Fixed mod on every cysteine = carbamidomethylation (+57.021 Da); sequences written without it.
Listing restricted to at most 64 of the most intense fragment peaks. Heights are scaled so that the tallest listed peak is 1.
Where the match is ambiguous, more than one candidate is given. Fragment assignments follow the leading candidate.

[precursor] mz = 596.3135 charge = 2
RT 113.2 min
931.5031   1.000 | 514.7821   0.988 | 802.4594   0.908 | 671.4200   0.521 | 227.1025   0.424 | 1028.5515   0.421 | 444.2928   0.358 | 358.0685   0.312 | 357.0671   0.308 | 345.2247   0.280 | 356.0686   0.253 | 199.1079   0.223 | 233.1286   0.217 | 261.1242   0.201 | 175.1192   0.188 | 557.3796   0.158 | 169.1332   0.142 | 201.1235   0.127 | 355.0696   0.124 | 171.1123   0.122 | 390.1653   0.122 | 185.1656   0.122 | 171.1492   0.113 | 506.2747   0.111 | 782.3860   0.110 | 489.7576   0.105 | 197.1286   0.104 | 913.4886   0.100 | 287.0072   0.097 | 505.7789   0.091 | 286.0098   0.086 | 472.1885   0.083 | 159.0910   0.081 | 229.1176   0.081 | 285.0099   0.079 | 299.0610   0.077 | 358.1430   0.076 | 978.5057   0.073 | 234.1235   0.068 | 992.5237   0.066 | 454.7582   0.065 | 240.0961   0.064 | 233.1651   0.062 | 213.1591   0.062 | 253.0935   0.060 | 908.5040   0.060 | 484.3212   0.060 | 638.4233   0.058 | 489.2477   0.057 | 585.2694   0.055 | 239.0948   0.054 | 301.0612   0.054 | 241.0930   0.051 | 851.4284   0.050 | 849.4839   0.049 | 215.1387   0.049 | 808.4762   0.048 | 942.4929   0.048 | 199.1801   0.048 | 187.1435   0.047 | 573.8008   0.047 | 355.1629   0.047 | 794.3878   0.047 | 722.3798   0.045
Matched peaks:
175.1192,y1 +R
345.2247,y3 +GL
444.2928,y4 +V
557.3796,y5 +I
671.4200,y6 +N
802.4594,y7 +M
931.5031,y8 +E
1028.5515,y9 +P
514.7821,y9++
261.1242,b2 +YP
390.1653,b3 +E
913.4886,y8-H2O
505.7789,y9-H2O++
233.1286,a2
171.1123,int(GL)
185.1656,int(IV-CO)
199.1079,int(PE-CO)
213.1591,int(IV)
227.1025,int(PE)
358.1430,int(PEM)
472.1885,int(PEMN)
585.2694,int(PEMNI)
Interpretation: YPEMNIVGLR
Conf.: 99%
Chemical formula: C53H86N14O15S
Calculated mass: 1190.6118 Da
Matched intensity: 65%
Bond coverage: 8 of 9
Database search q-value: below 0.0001
Organism: Aquifex aeolicus
Order not shown by the fragments: G8-L9

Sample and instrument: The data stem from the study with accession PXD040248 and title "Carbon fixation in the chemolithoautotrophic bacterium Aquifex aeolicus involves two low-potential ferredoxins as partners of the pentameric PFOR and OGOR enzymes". Sampled organism(s): Aquifex aeolicus. Sample details: strain: VF5; material: cells; medium: SME mineral medium with thiosulfate under H2/CO2; time: late exponential phase; extract: total protein extract (5% SDS), S-Trap digestion. Digest: trypsin. How were the spectra acquired? On Q Exactive, using HCD.